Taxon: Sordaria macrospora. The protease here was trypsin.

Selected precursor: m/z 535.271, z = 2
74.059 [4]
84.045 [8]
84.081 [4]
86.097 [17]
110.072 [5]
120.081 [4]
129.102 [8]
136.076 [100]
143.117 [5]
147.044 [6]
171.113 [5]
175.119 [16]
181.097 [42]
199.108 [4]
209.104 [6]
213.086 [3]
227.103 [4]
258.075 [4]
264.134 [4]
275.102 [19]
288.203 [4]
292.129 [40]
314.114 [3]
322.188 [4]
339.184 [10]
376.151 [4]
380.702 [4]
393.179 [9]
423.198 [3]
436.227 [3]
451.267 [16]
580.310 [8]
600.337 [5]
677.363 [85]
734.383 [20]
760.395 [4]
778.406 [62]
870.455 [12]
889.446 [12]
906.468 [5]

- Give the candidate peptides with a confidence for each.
  YQTPEYLR 0.99

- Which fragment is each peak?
  imm Y (136.076); y5 (677.363); y6 (778.406); internal TP-H2O (181.097); b2 (292.129); b2-NH3 (275.102); imm L/I (86.097); y1 (175.119); y3 (451.267); y7-NH3 (889.446); y5²⁺ (339.184); b3 (393.179); y4 (580.310); imm E-H2O (84.045); internal TP-CO (171.113); y7 (906.468); y6-H2O²⁺ (380.702); imm T (74.059); y6-H2O (760.395); internal PE (227.103); b3-NH3 (376.151); y2 (288.203); a2 (264.134); internal TP (199.108)

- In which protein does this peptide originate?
  asparagine--tRNA ligase (SMACR_05924, A0A8S8ZXM7), residues 206 to 213.

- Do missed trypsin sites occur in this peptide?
  Zero missed sites.

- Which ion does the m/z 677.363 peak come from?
  m/z 677.363 = y5; the last 5 residues (PEYLR), charge 1+.

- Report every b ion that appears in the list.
  b2 and b3.